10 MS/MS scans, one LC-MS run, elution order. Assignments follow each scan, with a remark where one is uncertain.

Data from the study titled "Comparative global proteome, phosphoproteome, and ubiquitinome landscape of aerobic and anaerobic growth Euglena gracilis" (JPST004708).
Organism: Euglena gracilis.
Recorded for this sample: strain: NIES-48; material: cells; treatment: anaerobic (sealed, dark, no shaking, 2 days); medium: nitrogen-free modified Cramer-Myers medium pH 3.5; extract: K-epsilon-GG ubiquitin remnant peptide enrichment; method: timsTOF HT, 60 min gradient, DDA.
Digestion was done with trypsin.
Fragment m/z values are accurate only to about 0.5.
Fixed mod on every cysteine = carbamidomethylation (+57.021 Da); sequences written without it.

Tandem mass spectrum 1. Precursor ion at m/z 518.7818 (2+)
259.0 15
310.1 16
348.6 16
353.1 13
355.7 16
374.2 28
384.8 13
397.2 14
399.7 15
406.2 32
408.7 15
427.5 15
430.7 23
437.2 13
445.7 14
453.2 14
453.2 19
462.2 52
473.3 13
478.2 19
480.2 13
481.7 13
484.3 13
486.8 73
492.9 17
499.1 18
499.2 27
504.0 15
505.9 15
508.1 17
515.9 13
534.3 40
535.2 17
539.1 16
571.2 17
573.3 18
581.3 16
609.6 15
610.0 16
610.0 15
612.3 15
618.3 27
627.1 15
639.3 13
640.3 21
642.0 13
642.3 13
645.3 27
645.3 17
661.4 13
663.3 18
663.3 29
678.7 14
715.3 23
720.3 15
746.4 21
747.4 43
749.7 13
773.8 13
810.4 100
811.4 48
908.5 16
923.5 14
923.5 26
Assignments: b3 374.2, y3 397.2, y6(2+) 406.2, y7(2+) 462.2, y4 534.3, y4 13C 535.2, b5 640.3, y5-18 645.3, y5 663.3, y6 810.4, y6 13C 811.4, y7 923.5
Candidate: LLM[+15.9949]EHIHK, highly likely, 85%

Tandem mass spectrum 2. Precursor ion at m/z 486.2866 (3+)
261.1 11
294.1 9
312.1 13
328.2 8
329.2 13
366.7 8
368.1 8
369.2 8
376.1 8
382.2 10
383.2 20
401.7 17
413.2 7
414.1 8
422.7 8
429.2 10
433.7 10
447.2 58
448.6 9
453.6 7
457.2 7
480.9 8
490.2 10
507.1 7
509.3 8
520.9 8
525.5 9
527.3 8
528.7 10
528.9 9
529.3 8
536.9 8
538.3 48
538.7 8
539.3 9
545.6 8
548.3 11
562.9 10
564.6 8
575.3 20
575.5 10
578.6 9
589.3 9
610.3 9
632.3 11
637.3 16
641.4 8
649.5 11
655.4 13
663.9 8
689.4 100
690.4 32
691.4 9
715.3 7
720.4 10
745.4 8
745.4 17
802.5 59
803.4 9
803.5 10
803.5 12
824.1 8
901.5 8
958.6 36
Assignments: y2 261.1, b3-17 312.1, b7(2+) 328.2, b3 329.2, b4-18 382.2, b4-17 383.2, y6(2+) 401.7, y4-18 429.2, y4 447.2, y9(2+) 529.3, b6-18 538.3, b7-18 637.3, b7 655.4, y5 689.4, y5 13C 690.4, y6 802.5, y6 13C 803.4, y7 901.5, y8 958.6
Candidate: QTVAVGVIK[+114.0429]SVNK, almost certain, 99%

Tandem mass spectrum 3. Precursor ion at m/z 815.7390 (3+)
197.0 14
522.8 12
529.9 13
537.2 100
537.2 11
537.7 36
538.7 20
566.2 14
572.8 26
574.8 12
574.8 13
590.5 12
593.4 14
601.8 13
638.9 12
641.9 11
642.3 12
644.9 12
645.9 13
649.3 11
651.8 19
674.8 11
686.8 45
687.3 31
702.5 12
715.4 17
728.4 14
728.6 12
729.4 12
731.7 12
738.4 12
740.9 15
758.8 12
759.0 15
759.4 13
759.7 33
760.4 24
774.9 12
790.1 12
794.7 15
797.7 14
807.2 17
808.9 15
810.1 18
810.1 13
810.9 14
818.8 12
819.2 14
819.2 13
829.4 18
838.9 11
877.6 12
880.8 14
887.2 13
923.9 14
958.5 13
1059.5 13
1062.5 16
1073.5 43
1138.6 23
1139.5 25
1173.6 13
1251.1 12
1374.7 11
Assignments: y8(2+) 537.2, y9(2+) 572.8, b12-18(2+) 642.3, b6 649.3, b12(2+) 651.8, b13(2+) 686.8, y5 715.4, b7-18 728.4, y19(3+) 759.4, b15(2+) 808.9, prec-18(3+) 810.1, y6 829.4, y8 1073.5, y19(2+) 1138.6, y20(2+) 1173.6, y11 1374.7
Candidate: VAPEDHPVLLTEAPM[+15.9949]NPK[+114.0429]SNR, highly likely, 90%

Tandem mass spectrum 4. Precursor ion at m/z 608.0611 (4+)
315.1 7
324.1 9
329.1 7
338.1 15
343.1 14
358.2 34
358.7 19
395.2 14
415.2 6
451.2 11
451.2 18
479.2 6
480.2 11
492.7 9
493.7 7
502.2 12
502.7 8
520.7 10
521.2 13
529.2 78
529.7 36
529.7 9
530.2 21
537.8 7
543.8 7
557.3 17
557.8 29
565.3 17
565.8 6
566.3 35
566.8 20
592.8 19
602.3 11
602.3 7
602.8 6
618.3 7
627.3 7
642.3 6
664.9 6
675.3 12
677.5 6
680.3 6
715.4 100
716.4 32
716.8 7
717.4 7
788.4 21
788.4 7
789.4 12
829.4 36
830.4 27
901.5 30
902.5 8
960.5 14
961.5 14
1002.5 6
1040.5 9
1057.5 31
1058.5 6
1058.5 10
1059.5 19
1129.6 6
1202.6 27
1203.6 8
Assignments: y5(2+) or y3-18 358.2, y6(2+) 415.2, y8(2+) 529.7, y4 618.3, b12-18(2+) 642.3, y5 715.4, y5 13C 716.4, y6 829.4, y7 960.5, y8-17 1040.5, y8 1057.5, y8 13C 1058.5
Candidate: VAPEDHPVLLTEAPMNPK[+114.0429]SNR, highly likely, 90%

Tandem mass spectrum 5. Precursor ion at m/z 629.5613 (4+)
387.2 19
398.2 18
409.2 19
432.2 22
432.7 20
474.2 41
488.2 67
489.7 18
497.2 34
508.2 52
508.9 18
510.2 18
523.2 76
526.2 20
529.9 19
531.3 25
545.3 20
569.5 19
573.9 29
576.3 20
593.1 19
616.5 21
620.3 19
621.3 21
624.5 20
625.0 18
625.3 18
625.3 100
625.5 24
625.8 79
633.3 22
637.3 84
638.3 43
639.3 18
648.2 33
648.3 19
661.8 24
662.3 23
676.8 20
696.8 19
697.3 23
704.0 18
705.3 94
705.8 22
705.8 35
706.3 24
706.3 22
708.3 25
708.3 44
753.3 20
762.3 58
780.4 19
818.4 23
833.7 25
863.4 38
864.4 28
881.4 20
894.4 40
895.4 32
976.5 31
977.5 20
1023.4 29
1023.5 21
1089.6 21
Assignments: y3 409.2, b8(2+) 497.2, b4-18 or y13(3+) 508.2, y4 523.2, b4 526.2, y5-17 620.3, prec-18(4+) 625.3, b11(2+) 625.8, y10(2+) 633.3, y5 637.3, y5 13C 638.3, y11(2+) 661.8, y12(2+) 705.3, y6 708.3, y13(2+) or y7-17 762.3, y14(2+) 818.4, b7-17 863.4, y8 894.4, b8-17 976.5, b8-17 13C 977.5, y9 1023.4, b9-17 1089.6
Candidate: QLFHPEQLISGK[+114.0429]EDAANNYAR, almost certain, 99%

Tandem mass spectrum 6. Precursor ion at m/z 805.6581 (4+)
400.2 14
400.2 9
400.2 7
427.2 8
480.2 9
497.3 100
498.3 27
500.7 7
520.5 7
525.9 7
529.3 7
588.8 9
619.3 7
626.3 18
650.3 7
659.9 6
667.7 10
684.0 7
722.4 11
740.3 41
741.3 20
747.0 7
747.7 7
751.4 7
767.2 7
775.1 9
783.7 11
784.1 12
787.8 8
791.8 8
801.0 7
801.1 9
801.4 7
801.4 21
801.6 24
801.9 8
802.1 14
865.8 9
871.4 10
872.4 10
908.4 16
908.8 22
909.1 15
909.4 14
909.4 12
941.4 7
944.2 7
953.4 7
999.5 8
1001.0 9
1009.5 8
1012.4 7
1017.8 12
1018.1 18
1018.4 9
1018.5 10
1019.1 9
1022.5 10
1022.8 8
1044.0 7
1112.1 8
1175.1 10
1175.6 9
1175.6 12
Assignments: y4 400.2, y5-17 480.2, y5 497.3, y5 13C 498.3, y6 626.3, y7-18 or b19(3+) 722.4, y7 740.3, y7 13C 741.3, y21(3+) or b21(3+) 783.7, prec-18(4+) 801.4, b23(3+) 865.8, y8 or b8 871.4, b24(3+) 908.8, y9 999.5, b18(2+) 1001.0, y21(2+) or b21(2+) 1175.1
Candidate: ESGVINDRNFKESKVALIYGQMNEPPGAR, highly likely, 90%

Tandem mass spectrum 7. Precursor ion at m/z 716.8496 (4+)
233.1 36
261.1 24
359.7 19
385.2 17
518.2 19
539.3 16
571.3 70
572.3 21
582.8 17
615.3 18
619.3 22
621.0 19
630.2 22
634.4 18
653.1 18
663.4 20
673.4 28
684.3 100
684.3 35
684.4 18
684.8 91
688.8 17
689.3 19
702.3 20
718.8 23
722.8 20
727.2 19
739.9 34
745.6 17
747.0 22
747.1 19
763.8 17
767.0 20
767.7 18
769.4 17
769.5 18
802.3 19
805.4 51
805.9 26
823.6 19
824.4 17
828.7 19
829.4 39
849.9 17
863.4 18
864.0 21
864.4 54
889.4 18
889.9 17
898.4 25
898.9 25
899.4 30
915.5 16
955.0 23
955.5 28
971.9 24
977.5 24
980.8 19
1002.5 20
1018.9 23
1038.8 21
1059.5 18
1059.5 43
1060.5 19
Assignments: b4 571.3, b4 13C 572.3, y12(2+) 684.3, y14(2+) 805.9, y15(2+) 863.4, y7 864.4, b7-17 or y16-18(2+) 889.4, y16(2+) 898.9, y8 977.5
Candidate: K[+114.0429]SQIFSTYADNQPGVHIQVFEGER, highly likely, 90%

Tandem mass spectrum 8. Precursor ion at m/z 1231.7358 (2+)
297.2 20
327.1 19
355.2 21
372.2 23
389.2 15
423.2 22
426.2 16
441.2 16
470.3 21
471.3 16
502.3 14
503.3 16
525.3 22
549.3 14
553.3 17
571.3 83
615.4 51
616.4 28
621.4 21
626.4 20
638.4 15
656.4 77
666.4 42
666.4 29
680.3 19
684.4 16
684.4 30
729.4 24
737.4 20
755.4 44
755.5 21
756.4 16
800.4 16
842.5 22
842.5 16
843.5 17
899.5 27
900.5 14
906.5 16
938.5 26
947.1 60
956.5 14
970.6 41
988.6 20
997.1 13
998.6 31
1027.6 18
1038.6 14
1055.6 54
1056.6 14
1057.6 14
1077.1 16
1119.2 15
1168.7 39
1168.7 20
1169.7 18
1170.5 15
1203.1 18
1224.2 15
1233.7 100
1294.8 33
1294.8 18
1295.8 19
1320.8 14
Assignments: y2-17 372.2, y2 389.2, b5 470.3, y3 502.3, b6-18 553.3, b6 571.3, y4 615.4, a7 656.4, b7-18 666.4, b7 684.4, b8-18 737.4, b8 755.4, y6 or b9 842.5, b10 899.5, b10 13C 900.5, b11-18 938.5, y17(2+) 947.1, b11 956.5, y7 970.6, y18(2+) 997.1, a12 1027.6, b12 1055.6, b12 13C 1056.6, b13 1168.7, y10 1294.8
Candidate: LLSGVTIASGGVLPNIQQVLLK[+114.0429]K, highly likely, 95%

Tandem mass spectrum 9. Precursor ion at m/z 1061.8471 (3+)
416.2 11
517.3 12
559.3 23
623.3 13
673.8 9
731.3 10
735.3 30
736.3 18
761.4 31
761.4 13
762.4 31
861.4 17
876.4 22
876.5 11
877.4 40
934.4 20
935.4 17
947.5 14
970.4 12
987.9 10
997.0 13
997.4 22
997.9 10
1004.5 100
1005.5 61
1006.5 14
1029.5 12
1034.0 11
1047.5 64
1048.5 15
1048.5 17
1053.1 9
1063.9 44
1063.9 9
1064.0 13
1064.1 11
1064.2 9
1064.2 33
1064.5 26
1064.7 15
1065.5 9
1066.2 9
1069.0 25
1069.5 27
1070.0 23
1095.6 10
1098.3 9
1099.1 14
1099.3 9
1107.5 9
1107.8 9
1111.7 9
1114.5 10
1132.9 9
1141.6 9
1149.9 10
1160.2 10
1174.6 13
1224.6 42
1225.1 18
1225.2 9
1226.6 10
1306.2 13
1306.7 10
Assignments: y3 416.2, y4 517.3, y10(2+) 559.3, y12(2+) 623.3, y13(2+) 673.8, y6 761.4, y7 876.4, b9 or y17(2+) 934.4, y8 947.5, b18(2+) 970.4, y9 1004.5, b10-18 1029.5, b20(2+) 1034.0, b10 1047.5, b10 13C 1048.5, y20(2+) 1069.5, y11 1174.6
Candidate: SVPSYLTGELPGDYGWDTAGLGADPFTLQR, highly likely, 90%

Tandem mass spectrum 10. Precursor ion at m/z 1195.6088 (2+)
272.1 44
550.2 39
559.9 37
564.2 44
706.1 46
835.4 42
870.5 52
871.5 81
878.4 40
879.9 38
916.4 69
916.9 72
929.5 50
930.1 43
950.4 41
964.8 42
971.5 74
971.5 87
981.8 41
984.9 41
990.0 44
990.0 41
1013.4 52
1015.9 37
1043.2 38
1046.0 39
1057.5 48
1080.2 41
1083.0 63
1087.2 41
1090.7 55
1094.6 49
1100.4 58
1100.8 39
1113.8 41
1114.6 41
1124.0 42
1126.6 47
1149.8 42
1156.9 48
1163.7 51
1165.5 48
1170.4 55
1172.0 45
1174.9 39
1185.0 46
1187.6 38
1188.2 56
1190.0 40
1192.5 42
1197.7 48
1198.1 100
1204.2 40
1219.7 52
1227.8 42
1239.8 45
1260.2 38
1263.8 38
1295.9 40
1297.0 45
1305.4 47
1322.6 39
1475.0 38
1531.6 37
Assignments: b7 870.5, y8 878.4, b8 971.5, y12 1322.6
Candidate: LLWFPNVTPPAYLTGEFPGDR, about even, 45%